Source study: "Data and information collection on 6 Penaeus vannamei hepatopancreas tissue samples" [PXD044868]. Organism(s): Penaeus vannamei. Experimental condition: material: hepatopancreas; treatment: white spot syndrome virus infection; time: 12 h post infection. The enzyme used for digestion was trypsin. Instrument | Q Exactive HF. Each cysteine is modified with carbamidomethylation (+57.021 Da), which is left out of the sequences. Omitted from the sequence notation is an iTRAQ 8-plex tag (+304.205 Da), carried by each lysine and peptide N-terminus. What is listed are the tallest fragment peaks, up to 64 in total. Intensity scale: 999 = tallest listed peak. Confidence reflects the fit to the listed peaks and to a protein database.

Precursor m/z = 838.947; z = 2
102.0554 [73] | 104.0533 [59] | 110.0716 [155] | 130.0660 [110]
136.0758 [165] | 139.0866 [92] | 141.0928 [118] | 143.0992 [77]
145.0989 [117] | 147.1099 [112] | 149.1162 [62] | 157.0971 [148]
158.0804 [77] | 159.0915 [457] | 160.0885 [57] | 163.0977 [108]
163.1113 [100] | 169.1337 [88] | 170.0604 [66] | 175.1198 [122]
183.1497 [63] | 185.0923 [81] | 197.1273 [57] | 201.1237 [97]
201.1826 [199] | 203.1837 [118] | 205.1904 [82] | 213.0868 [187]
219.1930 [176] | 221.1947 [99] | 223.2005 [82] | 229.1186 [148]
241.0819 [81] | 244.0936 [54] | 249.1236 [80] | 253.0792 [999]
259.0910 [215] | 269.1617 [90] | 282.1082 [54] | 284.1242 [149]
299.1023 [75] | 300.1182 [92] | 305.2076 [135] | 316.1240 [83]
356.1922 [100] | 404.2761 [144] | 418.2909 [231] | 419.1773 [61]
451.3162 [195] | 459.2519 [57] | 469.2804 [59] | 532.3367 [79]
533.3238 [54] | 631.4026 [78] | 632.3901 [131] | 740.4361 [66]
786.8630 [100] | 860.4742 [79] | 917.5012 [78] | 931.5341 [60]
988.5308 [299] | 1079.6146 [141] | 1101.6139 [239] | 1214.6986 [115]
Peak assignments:
b1+	418.2909
b2+	532.3367
b3+	631.4026
b5+	860.4742
b6+	917.5012
b7+	988.5308
b8+	1101.6139
b9+	1214.6986
y2-H2O+	259.0910
int(DGA)	244.0936
E immonium	102.0554
W immonium	159.0915
Peptide call: LNVNDGALLWEE, 99%
Formula: C68[13C]7H117N18[15N]O24
Calculated monoisotopic mass: 1675.8724 Da
Share of listed intensity explained: 24%
Cleavages seen: 8 of 11
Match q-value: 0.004
Protein match: Chitinase 1 (C7M84_004890, A0A3R7MAG0)
Position in protein: 268-279
Cleavage: one end was not made by the enzyme
Residues the ladder does not order: N4-D5, W10-E12